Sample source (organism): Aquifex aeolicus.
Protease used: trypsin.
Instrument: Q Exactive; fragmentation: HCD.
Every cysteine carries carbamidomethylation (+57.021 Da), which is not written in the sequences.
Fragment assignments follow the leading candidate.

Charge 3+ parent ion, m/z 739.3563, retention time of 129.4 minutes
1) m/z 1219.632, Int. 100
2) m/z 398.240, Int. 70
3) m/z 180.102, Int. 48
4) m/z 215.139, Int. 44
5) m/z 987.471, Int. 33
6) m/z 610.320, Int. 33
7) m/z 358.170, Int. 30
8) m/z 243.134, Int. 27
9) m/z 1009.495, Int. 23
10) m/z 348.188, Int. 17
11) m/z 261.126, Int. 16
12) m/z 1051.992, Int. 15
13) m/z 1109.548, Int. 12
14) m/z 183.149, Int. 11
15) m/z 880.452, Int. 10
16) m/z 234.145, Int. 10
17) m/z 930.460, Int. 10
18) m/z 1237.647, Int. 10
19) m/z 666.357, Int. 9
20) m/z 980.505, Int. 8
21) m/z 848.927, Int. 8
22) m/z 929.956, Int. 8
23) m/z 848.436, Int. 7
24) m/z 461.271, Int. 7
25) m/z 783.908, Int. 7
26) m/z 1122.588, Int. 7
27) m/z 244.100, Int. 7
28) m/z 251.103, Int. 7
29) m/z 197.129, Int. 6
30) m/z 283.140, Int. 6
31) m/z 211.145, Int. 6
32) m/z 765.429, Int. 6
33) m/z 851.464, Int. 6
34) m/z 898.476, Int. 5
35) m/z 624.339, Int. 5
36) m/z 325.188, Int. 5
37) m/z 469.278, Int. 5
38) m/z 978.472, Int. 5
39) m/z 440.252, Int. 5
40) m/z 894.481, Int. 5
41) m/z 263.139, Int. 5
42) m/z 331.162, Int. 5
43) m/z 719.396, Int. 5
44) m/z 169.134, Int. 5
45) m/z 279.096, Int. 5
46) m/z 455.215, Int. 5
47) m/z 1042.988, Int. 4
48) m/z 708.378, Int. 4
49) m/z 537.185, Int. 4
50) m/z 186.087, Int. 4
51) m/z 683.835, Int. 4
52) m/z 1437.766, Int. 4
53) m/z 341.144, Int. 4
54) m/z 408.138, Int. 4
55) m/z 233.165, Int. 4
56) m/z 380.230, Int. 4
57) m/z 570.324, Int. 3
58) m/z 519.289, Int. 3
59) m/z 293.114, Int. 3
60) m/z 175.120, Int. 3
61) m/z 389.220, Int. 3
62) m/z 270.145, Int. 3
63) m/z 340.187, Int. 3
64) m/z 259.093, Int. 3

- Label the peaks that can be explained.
  215.139 a2, 234.145 y2, 243.134 b2, 251.103 DY-28 internal, 259.093 EE internal, 279.096 DY internal, 293.114 YE internal, 331.162 y3-17, 348.188 y3, 408.138 EDY internal, 461.271 y4, 537.185 EDYE internal, 610.320 y10-18^2, 624.339 y5, 783.908 y13^2, 848.436 y14^2, 851.464 y7, 929.956 y15^2, 930.460 y15^2+i, 978.472 y16-18^2, 980.505 y8, 987.471 y16^2, 1042.988 y17-18^2, 1051.992 y17^2, 1109.548 y9, 1219.632 y10-18, 1237.647 y10, 1437.766 y12

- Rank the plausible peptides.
  LEDYEESLKEEINYINSK, 99%

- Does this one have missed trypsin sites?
  1, namely after K9.

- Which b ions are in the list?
  b2.